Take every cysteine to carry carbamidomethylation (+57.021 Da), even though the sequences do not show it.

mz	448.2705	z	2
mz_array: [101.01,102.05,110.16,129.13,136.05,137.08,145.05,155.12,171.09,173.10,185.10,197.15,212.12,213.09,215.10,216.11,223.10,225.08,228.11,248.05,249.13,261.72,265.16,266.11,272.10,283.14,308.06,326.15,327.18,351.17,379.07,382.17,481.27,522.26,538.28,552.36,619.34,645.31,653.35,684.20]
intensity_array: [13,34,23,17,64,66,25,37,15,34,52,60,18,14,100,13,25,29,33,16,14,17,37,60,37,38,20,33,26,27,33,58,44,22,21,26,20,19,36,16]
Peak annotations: 155.12 = y1, 283.14 = y2, 382.17 = y3, 481.27 = y4, 552.36 = y5, 653.35 = y6, 137.08 = y1-H2O, 265.16 = y2-H2O, 225.08 = b2-H2O, 326.15 = b3-H2O, 102.05 = a1, 215.10 = a2
Call: ELTAVVQK[Label:13C(6)15N(2)]
Confidence: near certain
Elemental formula: C33[13C]6H70N8[15N]2O13; Precursor mass error: -0.1 ppm; Intensity explained: 42%; Backbone bonds with an ion: 6 of 7; Protein match: Small ribosomal subunit protein uS3 (RPS3, P23396); Protein's organism: Homo sapiens; Measured neutral mass: 894.526 Da

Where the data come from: The sample under study is from Homo sapiens. Which instrument? Orbitrap Fusion. Low-resolution MS/MS; allow 0.5 m/z on fragment masses.